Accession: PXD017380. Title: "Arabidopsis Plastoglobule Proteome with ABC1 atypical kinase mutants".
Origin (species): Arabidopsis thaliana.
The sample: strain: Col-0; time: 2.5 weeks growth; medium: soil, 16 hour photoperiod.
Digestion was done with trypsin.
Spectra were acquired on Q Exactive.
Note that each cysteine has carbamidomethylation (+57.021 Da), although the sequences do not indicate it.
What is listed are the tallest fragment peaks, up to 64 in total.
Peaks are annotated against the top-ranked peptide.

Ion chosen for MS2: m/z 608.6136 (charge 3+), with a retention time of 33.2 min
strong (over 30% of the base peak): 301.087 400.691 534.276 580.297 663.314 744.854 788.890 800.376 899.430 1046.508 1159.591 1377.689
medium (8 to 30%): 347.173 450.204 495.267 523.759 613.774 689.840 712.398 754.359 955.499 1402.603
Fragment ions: 534.276 = y4, 663.314 = y5, 800.376 = y6, 400.691 = y6^2, 899.430 = y7, 1046.508 = y8, 523.759 = y8^2, 1159.591 = y9, 580.297 = y9^2, 1377.689 = y11, 788.890 = y13^2, 744.854 = y12-NH3^2
Best hit: CSAQSMLFVHENWSK
Chance of being right: 99%
Other contenders: none found
Theoretical neutral mass: 1822.8131 Da
Error: +3.2 ppm
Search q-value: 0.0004
Precursor neutral mass: 1822.819 Da
Order not fixed by the main ion series: C1-S2, A3-Q4, S5-M6, N12-K15